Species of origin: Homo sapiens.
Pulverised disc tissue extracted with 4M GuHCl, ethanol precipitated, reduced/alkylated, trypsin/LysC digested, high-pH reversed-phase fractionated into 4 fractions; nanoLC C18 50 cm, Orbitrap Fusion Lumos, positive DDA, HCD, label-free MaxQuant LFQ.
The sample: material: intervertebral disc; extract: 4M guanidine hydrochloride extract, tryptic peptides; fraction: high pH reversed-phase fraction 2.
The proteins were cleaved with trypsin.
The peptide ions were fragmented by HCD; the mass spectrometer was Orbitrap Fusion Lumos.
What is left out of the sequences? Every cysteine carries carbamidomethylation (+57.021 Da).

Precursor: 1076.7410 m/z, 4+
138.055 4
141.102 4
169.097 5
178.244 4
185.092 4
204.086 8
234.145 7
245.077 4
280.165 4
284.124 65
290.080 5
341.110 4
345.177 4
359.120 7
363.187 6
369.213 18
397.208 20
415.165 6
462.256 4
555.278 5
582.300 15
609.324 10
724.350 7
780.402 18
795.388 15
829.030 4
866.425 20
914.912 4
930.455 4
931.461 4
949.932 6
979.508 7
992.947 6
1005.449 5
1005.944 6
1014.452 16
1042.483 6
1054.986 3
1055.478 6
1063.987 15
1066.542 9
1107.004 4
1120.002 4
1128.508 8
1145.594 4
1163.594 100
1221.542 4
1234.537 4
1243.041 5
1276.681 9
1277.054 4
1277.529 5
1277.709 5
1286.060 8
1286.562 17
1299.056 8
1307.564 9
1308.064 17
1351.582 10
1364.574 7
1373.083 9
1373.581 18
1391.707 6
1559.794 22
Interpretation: ECCEK(+43.01)PLLEKSHCIAEVENDEMPADLPSLAADFVESK (confidence 0.50); alternatively ECCEKPLLEK(+43.01)SHCIAEVENDEMPADLPSLAADFVESK (confidence 0.25); alternatively other (confidence 0.25)
Localization is not certain.
Ion assignments under the best match:
141.102: internal PA-28
169.097: internal PA
185.092: internal PS
234.145: y2
245.077: internal DE
284.124: internal PAD
290.080: b2
341.110: internal END-18
345.177: y3-18
359.120: internal END
363.187: y3
369.213: internal PSLA
397.208: internal PADL
415.165: internal MPAD
462.256: y4
555.278: internal PSLAAD
582.300: y11^2+
609.324: y5
724.350: y6
780.402: y15^2+
795.388: y7
829.030: b20^3+
866.425: y8
949.932: b15^2+
979.508: y9
1005.449: b16-18^2+
1005.944: b16-17^2+
1014.452: b16^2+
1054.986: b17-18^2+
1063.987: b17^2+
1066.542: y10
1120.002: b18-17^2+
1128.508: b18^2+
1163.594: y11
1234.537: b20-17^2+
1243.041: b20^2+
1276.681: y12
1299.056: b21-17^2+
1307.564: b21^2+
1308.064: b21^2+ iso1
1364.574: b22-17^2+
1373.083: b22^2+
1373.581: b22^2+ iso1
1391.707: y13
1559.794: y15